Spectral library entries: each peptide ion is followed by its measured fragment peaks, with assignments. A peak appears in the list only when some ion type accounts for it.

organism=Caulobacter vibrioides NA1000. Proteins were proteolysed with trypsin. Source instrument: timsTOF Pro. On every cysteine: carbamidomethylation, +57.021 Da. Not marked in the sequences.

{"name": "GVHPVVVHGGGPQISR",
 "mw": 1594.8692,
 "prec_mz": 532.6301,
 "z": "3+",
 "mass": [196.109, 197.128, 237.135, 262.150, 276.144, 294.153, 296.197, 375.241, 377.703, 395.263, 490.270, 504.275, 589.342, 600.341, 657.375, 688.409, 714.389, 771.409, 891.432, 908.469, 1007.531, 1106.611, 1205.679, 1302.726, 1421.781, 1439.785, 1595.878],
 "i": [3, 3, 2, 2, 11, 27, 13, 4, 3, 10, 2, 14, 27, 9, 2, 28, 17, 71, 4, 84, 8, 13, 11, 100, 12, 56, 41],
 "ann": ["b(4)(2+)", "internal PV", "internal VH", "y(2)", "b(3)-18", "b(3)", "internal PVV", "y(3)", "y(8)-17(2+)", "internal PVVV", "b(5)", "y(10)(2+)", "b(6)", "y(5)", "y(6)", "b(7)", "y(7)", "y(8)", "y(9)-17", "y(9)", "y(10)", "y(11)", "y(12)", "y(13)", "b(15)", "y(14)", "precursor"]}
Match confidence: almost certain